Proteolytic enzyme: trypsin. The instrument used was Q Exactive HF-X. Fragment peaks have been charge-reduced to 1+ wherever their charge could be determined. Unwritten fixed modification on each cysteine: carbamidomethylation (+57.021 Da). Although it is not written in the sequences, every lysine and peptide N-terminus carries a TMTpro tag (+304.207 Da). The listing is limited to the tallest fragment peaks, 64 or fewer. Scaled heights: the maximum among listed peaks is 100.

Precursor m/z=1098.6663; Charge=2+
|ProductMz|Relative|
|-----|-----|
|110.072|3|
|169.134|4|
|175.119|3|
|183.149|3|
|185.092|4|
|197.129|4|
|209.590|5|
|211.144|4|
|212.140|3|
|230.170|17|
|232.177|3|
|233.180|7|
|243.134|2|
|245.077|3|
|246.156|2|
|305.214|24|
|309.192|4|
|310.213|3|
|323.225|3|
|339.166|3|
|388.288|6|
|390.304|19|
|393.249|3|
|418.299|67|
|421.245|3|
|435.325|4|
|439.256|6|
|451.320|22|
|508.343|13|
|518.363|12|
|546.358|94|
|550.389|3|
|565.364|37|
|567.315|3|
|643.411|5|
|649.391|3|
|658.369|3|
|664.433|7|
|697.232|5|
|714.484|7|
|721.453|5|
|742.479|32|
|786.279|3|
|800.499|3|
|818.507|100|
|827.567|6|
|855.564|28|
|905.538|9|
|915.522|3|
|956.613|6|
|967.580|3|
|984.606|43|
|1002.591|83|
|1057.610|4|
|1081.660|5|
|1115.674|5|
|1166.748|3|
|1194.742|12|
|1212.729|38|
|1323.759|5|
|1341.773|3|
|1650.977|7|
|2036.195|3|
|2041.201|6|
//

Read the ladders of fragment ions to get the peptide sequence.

For precursor m/z 1098.6663 and charge 2+: neutral mass 2195.318 Da.

y series read C-terminus first; origin at water plus a proton (19.018):
y1 451.320: +432.302 = K(+304.21)
y2 508.343: +57.023 = G
y3 565.364: +57.021 = G
y4 664.433: +99.069 = V
y5 721.453: +57.020 = G
y6 818.507: +97.054 = P
y7 905.538: +87.031 = S
y8 1002.591: +97.053 = P
y9 1115.674: +113.083 = L/I
y10 1212.729: +97.055 = P
y11 1341.773: +129.044 = tentatively E
y? 1650.977: +309.204 = residues left unassigned
Taking the last y ion from MH+ leaves 545.35 = possibly L/I + Q, after taking off the terminal +304.21

b ions: N-terminus first, starting mass one proton (1.007):
b1 418.299: +417.292 = L/I with the terminal +304.21
b2 546.358: +128.059 = Q
b3 643.411: +97.053 = P
b4 742.479: +99.068 = V
b5 855.564: +113.085 = L/I
b6 984.606: +129.042 = tentatively E
b7 1081.660: +97.054 = P
b8 1194.742: +113.082 = L/I

Reading, N- to C-terminus: LQPVL(129.042 Da)PLPSPGVGGK (unresolved stretches are given as masses). I and L are not distinguished.

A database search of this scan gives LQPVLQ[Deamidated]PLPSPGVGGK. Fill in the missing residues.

Q[Deamidated] accounts for the 129.042 gap (calc. 129.043).
Whole peptide: calculated 2195.317 Da, measured 2195.318.

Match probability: 0.99
Peaks accounted for:
  169.134 int PV-CO
  183.149 int PL-CO
  185.092 int PS
  197.129 int PV
  211.144 int PL
  243.134 int LQ[Deamidated]
  305.214 whole tag
  310.213 int PVL
  339.166 int PSPG
  390.304 a1
  418.299 b1
  439.256 int PVLQ[Deamidated]
  451.320 y1
  508.343 y2
  518.363 a2
  546.358 b2
  565.364 y3
  643.411 b3
  649.391 int PVLQ[Deamidated]PL
  664.433 y4
  714.484 a4
  721.453 y5
  742.479 b4
  818.507 y6
  827.567 a5
  855.564 b5
  905.538 y7
  956.613 a6
  967.580 b6-NH3
  984.606 b6
  1002.591 y8
  1081.660 b7
  1115.674 y9
  1166.748 a8
  1194.742 b8
  1212.729 y10
  1323.759 y11-H2O
  1341.773 y11
  1650.977 y14